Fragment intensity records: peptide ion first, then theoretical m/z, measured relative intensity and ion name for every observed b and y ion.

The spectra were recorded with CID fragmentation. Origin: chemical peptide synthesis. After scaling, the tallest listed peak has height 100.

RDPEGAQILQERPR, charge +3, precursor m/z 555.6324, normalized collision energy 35
175.119 2 y1
214.640 7 y3++
272.135 19 b2
313.648 2 b6++
369.188 1 b3
399.733 2 y6++
428.273 2 y3
434.220 2 b8++
456.275 2 y7++
498.231 5 b4
520.304 1 y8++
584.333 16 y10++
626.289 5 b6
648.855 2 y11++
685.374 4 y5
697.363 100 b12++
745.889 7 b13++
754.348 17 b7
798.458 3 y6
867.432 5 b8
980.516 2 b9
1237.617 5 b11

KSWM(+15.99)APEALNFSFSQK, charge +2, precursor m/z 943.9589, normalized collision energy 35
362.203 10 y3
485.753 13 y8++
509.272 6 y4
596.304 16 y5
620.286 16 b5
634.320 6 y11++
689.827 6 b12++
743.372 16 y6
836.395 13 y14++
846.381 13 b7
857.415 29 y7
870.906 13 b15++
879.911 26 y15++
917.419 35 b8
970.499 16 y8
1030.503 16 b9
1041.536 19 y9
1144.546 10 b10
1170.579 6 y10
1267.632 100 y11
1291.614 10 b11
1338.669 35 y12
1378.646 6 b12
1485.704 6 y13
1525.714 10 b13
1612.746 3 b14
1758.816 3 y15

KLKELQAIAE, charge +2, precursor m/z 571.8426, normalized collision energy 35
219.098 46 y2
242.186 13 b2
306.708 2 b5++
332.182 8 y3
370.281 15 b3
403.219 10 y4
406.255 20 b7++
451.253 3 y8++
462.797 69 b8++
498.316 54 b9++
499.324 26 b4
507.795 16 y9++
531.277 18 y5
612.408 23 b5
644.361 5 y6
740.466 36 b6
773.404 8 y7
811.504 42 b7
901.499 12 y8
924.588 100 b8
995.625 13 b9
1014.583 16 y9

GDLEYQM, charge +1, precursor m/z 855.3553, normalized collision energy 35
278.117 5 y2
415.182 6 b4
441.180 19 y3
570.223 2 y4
578.246 48 b5
683.307 5 y5
706.304 100 b6

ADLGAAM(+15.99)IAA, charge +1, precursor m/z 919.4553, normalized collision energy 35
421.212 3 y4
492.249 1 y5
499.251 2 b6
563.286 1 y6
620.307 3 y7
646.286 26 b7
733.391 10 y8
759.371 100 b8
830.408 86 b9
848.418 2 y9

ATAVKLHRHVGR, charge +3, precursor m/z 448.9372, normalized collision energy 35
173.092 6 b2
175.119 2 y1
234.638 1 y4++
244.129 3 b3
312.688 7 y5++
331.209 2 y3
343.198 3 b4
381.218 16 y6++
437.760 52 y7++
439.272 7 b8++
468.268 9 y4
471.293 1 b5
501.807 58 y8++
507.801 2 b9++
551.341 39 y9++
557.336 3 b10++
584.377 2 b6
585.846 5 b11++
586.860 100 y10++
637.384 15 y11++

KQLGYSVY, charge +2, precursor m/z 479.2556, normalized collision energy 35
182.081 46 y1
257.161 2 b2
281.150 59 y2
339.184 1 b6++
368.182 14 y3
370.245 10 b3
388.719 9 b7++
427.266 2 b4
531.245 2 y4
588.266 7 y5
590.330 30 b5
677.362 9 b6
701.350 5 y6
776.430 100 b7

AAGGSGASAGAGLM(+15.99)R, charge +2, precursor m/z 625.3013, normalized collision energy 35
200.103 1 b3
257.124 3 b4
344.156 5 b5
401.178 4 b6
435.238 1 y3
453.727 34 y10++
472.215 17 b7
492.260 3 y4
497.243 14 y11++
525.753 20 y12++
554.264 99 y13++
559.247 12 b8
563.297 33 y5
589.783 27 y14++
620.318 16 y6
687.306 8 b10
691.356 59 y7
778.388 100 y8
849.425 32 y9
906.446 45 y10
993.478 11 y11
1050.500 3 y12
1107.521 5 y13

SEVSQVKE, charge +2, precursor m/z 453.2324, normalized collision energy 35
148.060 16 y1
217.082 74 b2
276.155 27 y2
316.150 19 b3
345.195 13 y6++
375.224 24 y3
379.706 9 b7++
403.182 10 b4
409.716 3 y7++
503.282 8 y4
531.241 6 b5
590.314 57 y5
630.309 43 b6
689.383 100 y6
758.404 33 b7

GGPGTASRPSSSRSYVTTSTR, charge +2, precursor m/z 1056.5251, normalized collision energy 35
684.342 20 b8
824.906 4 b17++
827.426 12 y7
836.424 4 y15++
914.458 24 y8
918.945 8 b19++
955.459 12 b11
969.469 100 b20++
999.504 12 y19++
1028.014 20 y20++
1042.491 8 b12
1157.591 8 y10
1198.592 12 b13
1428.708 12 y13

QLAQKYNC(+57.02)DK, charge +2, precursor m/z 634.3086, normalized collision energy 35
513.737 50 y8++
536.213 50 y4
561.256 25 b9++
699.277 100 y5
827.372 50 y6
1026.467 75 y8

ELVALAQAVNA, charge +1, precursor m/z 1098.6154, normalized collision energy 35
413.239 2 b4
502.262 4 y5
526.324 4 b5
573.299 5 y6
597.361 14 b6
686.383 2 y7
725.419 17 b7
757.420 3 y8
796.456 55 b8
856.489 1 y9
895.525 100 b9
1009.568 25 b10

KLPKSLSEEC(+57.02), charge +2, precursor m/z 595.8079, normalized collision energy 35
179.048 5 y1
242.186 16 b2
308.091 6 y2
334.229 1 b6++
339.239 2 b3
377.745 5 b7++
437.134 6 y3
467.334 11 b4
475.218 14 y8++
506.787 12 b9++
524.166 14 y4
531.760 15 y9++
554.366 5 b5
637.250 1 y5
667.450 9 b6
724.282 5 y6
754.482 3 b7
852.377 2 y7
883.525 13 b8
949.430 100 y8
1012.567 24 b9
1062.514 19 y9

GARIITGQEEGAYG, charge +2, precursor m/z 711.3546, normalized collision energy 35
239.103 30 y2
285.167 7 b3
310.140 2 y3
367.161 4 y4
398.251 7 b4
399.235 2 b8++
496.204 9 y5
511.335 52 b5
528.278 4 b10++
556.788 7 b11++
592.307 48 b12++
612.383 28 b6
625.246 22 y6
647.325 4 y12++
669.404 7 b7
673.839 100 b13++
753.305 4 y7
797.463 30 b8
810.326 15 y8
911.374 39 y9
926.505 20 b9
1024.458 4 y10
1055.548 26 b10
1112.569 9 b11
1137.542 4 y11
1183.607 89 b12